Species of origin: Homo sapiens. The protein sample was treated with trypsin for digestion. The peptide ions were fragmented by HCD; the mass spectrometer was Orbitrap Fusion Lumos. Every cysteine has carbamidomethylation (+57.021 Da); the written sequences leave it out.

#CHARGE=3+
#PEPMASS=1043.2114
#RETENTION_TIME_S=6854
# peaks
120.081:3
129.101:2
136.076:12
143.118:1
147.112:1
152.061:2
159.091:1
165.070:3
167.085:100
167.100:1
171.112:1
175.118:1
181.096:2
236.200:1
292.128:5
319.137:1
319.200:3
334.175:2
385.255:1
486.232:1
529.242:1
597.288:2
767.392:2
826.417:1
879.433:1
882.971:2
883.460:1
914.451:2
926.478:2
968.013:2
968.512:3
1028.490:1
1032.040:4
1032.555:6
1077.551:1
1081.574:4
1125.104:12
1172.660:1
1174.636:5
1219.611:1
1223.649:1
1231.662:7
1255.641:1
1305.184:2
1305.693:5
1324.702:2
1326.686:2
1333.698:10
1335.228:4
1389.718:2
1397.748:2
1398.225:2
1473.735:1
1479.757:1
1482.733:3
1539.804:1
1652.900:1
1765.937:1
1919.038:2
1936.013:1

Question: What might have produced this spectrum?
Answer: GLYQGFNVSVQGIIIYRAAYFGIYDTAK (confidence 99%)

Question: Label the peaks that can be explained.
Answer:
1125.104,y20^2+
136.076,immonium Y
1333.698,y24^2+
1231.662,y22^2+
1174.636,y21^2+
1305.693,y23^2+ isotope
1032.040,y18^2+
1081.574,y19^2+
968.512,y17^2+ isotope
319.200,y3
120.081,immonium F
1482.733,b27-NH3^2+
1305.184,y23^2+
334.175,b3
597.288,y5
968.013,y17^2+
767.392,y7
1324.702,y24-H2O^2+
129.101,y1-H2O
914.451,y8
1397.748,y25^2+
882.971,y15^2+
143.118,a2
147.112,y1
826.417,y14^2+
319.137,int. GFN
171.112,b2
879.433,b8
1219.611,y11

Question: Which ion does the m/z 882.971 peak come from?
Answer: The signal at m/z 882.971 is annotated y15^2+: the last 15 residues (IIYRAAYFGIYDTAK), charge 2+.

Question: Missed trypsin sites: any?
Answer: The missed-cleavage count is 1, with no cut after R17.